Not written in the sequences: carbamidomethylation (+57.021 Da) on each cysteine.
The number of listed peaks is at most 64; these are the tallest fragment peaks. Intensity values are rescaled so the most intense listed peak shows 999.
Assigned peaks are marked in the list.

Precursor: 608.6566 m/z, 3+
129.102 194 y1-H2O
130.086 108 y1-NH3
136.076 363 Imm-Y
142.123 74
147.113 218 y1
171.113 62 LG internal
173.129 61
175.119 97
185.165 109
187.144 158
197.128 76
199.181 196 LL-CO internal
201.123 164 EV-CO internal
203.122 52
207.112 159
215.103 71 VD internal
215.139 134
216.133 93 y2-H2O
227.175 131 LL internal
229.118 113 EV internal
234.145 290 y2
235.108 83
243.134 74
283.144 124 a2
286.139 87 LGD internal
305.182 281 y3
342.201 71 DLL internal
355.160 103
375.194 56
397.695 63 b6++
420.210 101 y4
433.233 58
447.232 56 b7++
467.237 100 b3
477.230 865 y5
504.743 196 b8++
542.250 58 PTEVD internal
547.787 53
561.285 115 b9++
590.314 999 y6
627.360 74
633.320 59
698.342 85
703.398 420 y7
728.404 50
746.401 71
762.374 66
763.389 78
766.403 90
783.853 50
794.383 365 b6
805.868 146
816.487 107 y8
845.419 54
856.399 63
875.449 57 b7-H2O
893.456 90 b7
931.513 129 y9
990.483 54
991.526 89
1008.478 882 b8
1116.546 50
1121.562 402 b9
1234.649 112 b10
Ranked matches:
#1 YFRPTEVDLLLGDASK (prob. 0.99)
Modifications: none | Theoretical neutral mass: 1822.9465 Da | Precursor error: +0.8 ppm | Share of listed intensity explained: 76% | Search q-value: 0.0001 | Species: Psylliodes chrysocephalus | Precursor neutral mass: 1822.948 Da

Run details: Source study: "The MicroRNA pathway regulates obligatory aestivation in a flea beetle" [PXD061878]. The biological source of the sample is Psylliodes chrysocephalus. Sample conditions: material: whole body, adult females (pool of 4). Digestion: trypsin. Peptides were fragmented with HCD and the spectra were recorded on Q Exactive.